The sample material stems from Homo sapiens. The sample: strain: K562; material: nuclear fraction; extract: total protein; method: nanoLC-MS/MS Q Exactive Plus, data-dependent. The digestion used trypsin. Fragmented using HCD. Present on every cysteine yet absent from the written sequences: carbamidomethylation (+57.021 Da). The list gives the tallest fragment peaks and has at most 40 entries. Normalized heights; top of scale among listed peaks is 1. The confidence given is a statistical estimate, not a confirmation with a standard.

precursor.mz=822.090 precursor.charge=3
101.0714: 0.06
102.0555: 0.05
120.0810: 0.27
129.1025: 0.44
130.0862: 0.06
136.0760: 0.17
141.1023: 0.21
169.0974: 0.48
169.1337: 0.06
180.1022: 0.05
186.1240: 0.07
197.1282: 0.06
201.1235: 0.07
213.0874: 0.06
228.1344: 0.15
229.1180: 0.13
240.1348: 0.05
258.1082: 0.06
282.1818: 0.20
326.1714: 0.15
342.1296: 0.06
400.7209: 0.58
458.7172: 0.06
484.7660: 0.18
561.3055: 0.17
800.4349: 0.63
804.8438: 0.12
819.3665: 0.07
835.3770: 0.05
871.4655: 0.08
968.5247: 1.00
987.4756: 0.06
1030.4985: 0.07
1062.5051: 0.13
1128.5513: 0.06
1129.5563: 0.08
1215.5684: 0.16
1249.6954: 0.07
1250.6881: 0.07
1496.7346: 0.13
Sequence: FAKMPDEPVEAPALPAPAAPMVSK, probability 90%
Formula: C112H178N26O32S2 | Bond coverage: 7 of 23 | Source protein: Bromodomain-containing protein 3 (BRD3, Q15059) | Position in protein: 412-435 | Organism: Homo sapiens | Neutral mass: 2463.248 Da | Order taken from the database: F1-E7, V9-A11, P12-L14, P17-A19, P20-K24
Peak assignments: y5 (561.3055), y8 (800.4349), y8^2 (400.7209), y9 (871.4655), y10 (968.5247), y10^2 (484.7660), y13 (1249.6954), b7 (819.3665), b8^2 (458.7172), b11 (1215.5684), b14 (1496.7346), y1-H2O (129.1025), y1-NH3 (130.0862), int AP-CO (141.1023), int AP (169.0974), int PV-CO (169.1337), int PV (197.1282), int VE-CO (201.1235), int PD (213.0874), int VE (229.1180), int APA (240.1348), int PAL (282.1818), int EPV (326.1714), int PDE (342.1296), imm E (102.0555), imm F (120.0810), y13 M+1 (1250.6881)